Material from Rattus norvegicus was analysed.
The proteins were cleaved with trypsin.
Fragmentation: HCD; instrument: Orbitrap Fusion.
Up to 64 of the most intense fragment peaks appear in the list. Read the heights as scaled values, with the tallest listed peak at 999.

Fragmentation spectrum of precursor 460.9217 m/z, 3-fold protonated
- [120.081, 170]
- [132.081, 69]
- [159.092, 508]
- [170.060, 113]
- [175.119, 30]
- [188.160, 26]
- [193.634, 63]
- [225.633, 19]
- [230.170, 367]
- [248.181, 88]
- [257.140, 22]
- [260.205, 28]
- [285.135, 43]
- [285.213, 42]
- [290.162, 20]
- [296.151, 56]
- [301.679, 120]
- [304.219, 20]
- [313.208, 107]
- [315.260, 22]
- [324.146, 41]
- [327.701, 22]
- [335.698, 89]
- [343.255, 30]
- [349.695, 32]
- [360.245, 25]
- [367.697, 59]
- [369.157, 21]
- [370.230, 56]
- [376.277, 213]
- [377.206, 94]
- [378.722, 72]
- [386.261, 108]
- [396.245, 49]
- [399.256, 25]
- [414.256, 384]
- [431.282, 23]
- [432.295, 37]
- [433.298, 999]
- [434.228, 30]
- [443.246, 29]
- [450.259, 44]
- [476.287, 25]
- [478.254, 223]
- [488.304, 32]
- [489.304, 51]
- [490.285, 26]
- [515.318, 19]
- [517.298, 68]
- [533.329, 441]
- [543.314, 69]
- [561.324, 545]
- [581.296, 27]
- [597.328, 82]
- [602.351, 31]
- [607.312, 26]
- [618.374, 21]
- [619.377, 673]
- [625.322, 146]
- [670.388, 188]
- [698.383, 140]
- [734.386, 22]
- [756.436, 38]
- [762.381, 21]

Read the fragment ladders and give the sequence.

Charge 3+ and m/z 460.9217 put the neutral mass of the precursor at 1379.743 Da.

From the C-terminus, the y series, with water plus one proton (19.018) as its origin:
y1 376.277: +357.259 = K(+229.16)
y2 433.298: +57.021 = G
y3 619.377: +186.079 = W
y4 756.436: +137.059 = H
Last y ion to whole peptide (MH+): 624.31 = an unassigned stretch

Series: b; read from: N-terminus; start: a proton (1.007):
b1 377.206: +376.199 = M(+15.99) with the terminal +229.16
b2 478.254: +101.048 = T
b3 625.322: +147.068 = F
b4 762.381: +137.059 = H
Whole peptide (MH+, less water) minus the last b ion: 600.36 = an unassigned stretch

Sequence matched: [TMT6plex]-M[Oxidation]TFHWGK[TMT6plex] (theoretical mass 1379.743 Da).

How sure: firm, 99%
Fragment annotation: {"y1": 376.277, "y2": 433.298, "y3": 619.377, "y4": 756.436, "y4^2": 378.722, "b1": 377.206, "b2": 478.254, "b3": 625.322, "b4": 762.381, "y3-17": 602.351, "y3-17^2": 301.679, "b2-64": 414.256, "b3-64": 561.324, "b3-18": 607.312, "b4-64": 698.383, "a2": 450.259, "a3": 597.328, "a4": 734.386, "internal FH-28": 257.140, "internal FH": 285.135, "internal HW-28": 296.151, "internal HW": 324.146, "imm F": 120.081, "imm W": 159.092, "cleaved tag": 230.170}